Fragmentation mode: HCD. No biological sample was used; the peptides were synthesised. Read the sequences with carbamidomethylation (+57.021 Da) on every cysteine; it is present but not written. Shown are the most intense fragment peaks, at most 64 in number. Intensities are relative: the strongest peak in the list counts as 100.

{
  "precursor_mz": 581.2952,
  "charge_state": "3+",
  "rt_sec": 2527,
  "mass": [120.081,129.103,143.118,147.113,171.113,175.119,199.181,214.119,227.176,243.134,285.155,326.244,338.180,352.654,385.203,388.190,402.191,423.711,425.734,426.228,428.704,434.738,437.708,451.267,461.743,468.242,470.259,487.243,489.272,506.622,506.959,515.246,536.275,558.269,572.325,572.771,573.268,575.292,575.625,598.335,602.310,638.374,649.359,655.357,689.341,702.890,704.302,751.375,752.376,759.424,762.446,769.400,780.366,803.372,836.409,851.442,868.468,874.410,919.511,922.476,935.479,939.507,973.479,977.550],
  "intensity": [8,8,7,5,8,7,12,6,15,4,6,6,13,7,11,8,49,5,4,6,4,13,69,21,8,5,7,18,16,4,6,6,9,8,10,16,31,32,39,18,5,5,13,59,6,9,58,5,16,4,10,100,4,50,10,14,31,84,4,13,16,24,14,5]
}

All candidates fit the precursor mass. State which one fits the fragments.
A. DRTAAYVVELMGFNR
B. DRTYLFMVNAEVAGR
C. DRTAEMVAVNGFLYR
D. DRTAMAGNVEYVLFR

Answer: C
Matched b and y ions stand at 1 for A, 1 for B, 21 for C and 1 for D.

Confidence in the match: very high
Assignments:
y6	769.400
b8	874.410
b8++	437.708
y5	655.357
b6	704.302
b7	803.372
b7++	402.191
precursor-NH3+++	575.625
precursor-H2O+++	575.292
y7	868.468
b5	573.268
y8	939.507
y3	451.267
y4	598.335
b9++	487.243
y6-NH3	752.376
b11++	572.771
b9	973.479
y7-NH3	851.442
y7++	434.738
y2	338.180
y8-NH3	922.476
y6++	385.203
int(VA)	171.113
y8-NH3++	461.743
immonium F	120.081
y1	175.119
b6++	352.654
int(VA-CO)	143.118
y8++	470.259
y7-NH3++	426.228
int(AVN)	285.155
int(VN)	214.119
b8-H2O++	428.704